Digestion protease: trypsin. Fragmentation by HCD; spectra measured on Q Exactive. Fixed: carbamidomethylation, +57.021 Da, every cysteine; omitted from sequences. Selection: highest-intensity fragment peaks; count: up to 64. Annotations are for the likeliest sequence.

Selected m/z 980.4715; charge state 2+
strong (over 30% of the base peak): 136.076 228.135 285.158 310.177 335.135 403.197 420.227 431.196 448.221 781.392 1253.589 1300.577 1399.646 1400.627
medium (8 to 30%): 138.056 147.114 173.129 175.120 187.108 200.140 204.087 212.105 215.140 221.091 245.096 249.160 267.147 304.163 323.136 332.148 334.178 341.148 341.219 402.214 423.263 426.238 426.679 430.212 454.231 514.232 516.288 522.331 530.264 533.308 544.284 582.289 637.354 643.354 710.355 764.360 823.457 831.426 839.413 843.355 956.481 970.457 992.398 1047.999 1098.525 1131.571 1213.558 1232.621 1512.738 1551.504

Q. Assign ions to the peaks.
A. 147.114 (y1 +K) | 310.177 (y2 +Y) | 423.263 (y3 +L) | 522.331 (y4 +V) | 637.354 (y5 +D) | 823.457 (y7 +SV) | 1098.525 (y9 +CD) | 1213.558 (y10 +D) | 1300.577 (y11 +S) | 1399.646 (y12 +V) | 1512.738 (y13 +I) | 228.135 (b2 +LN) | 285.158 (b3 +G) | 448.221 (b4 +Y) | 267.147 (b3-H2O) | 430.212 (b4-H2O) | 431.196 (b4-NH3) | 544.284 (b5-NH3) | 643.354 (b6-NH3) | 200.140 (a2) | 420.227 (a4) | 187.108 (internal VS) | 221.091 (internal GY) | 334.178 (internal GYI) | 335.135 (internal NGY) | 136.076 (Imm-Y)

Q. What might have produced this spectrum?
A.
#1 LNGYIVSDCDSVDVLYK - firm, 98%

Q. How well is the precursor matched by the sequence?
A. That is an error of -0.6 ppm, since the calculated m/z is 980.4720.

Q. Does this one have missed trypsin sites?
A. None were missed.